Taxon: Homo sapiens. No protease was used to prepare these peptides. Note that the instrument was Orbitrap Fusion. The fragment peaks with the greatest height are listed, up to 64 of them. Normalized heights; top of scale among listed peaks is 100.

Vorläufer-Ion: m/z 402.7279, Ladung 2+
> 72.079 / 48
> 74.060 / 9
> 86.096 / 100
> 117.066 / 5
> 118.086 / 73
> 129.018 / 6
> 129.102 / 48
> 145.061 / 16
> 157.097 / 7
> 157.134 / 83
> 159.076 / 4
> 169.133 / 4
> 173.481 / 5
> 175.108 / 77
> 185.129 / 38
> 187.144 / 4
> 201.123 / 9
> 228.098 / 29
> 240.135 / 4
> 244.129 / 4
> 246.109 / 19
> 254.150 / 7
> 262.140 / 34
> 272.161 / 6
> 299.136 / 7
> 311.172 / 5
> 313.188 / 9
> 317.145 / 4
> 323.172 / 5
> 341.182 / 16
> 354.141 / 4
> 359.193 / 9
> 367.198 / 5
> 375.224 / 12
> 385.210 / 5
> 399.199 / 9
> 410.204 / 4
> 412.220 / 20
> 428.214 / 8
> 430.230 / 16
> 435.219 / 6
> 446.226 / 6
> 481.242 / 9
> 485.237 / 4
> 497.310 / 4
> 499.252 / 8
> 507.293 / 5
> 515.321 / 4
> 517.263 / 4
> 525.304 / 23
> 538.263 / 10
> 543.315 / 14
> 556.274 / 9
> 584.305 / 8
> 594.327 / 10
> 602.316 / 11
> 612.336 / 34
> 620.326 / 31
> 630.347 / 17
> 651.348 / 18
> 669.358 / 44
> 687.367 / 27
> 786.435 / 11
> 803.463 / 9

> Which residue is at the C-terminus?
Valine, symbol V.

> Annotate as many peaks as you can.
86.10 -> L/I immonium; 157.13 -> a(2); 175.11 -> y(2); 118.09 -> y(1); 72.08 -> V immonium; 669.36 -> b(8)-H2O; 185.13 -> b(2); 612.34 -> b(7)-H2O; 262.14 -> y(3); 620.33 -> y(7); 228.10 -> internal SGT-H2O; 687.37 -> b(8); 525.30 -> b(6)-H2O; 412.22 -> b(5)-H2O; 246.11 -> internal SGT; 630.35 -> b(7); 145.06 -> internal SG; 430.23 -> b(5); 543.32 -> b(6); 375.22 -> y(4); 602.32 -> y(7)-H2O; 201.12 -> internal LS; 359.19 -> internal LSGT; 74.06 -> T immonium; 254.15 -> b(3)-H2O; 157.10 -> y(2)-H2O; 272.16 -> b(3); 117.07 -> internal SG-CO; 311.17 -> b(4)-H2O; 515.32 -> a(6); 244.13 -> y(3)-H2O; 159.08 -> internal GT

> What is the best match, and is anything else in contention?
  ALSGTLSGV: 0.99

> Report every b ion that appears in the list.
b2, b3, b5, b6, b7 and b8.